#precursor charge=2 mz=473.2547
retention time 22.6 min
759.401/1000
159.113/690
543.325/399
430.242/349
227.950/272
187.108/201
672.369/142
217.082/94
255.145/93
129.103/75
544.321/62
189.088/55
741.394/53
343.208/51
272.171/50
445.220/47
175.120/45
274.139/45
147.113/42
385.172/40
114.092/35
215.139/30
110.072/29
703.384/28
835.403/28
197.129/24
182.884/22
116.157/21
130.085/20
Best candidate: SVSELSAPR 0.99
Mods: none; Molecular formula: C39H68N12O15; Cleavages seen: 7 of 8; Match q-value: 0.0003; Stretches of unproven order: S1-V2
Fragment matches: 159.113 = a2; 175.120 = y1; 187.108 = b2; 189.088 = int(SE-CO); 217.082 = int(SE); 255.145 = y2-NH3; 272.171 = y2; 274.139 = b3; 343.208 = y3; 385.172 = b4-H2O; 430.242 = y4; 543.325 = y5; 672.369 = y6; 741.394 = y7-H2O; 759.401 = y7

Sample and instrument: Species listed for the study: Mus musculus and Heterocephalus glaber. The proteins underwent trypsin digestion. Mass spectrometer Orbitrap Exploris 480, fragmentation HCD.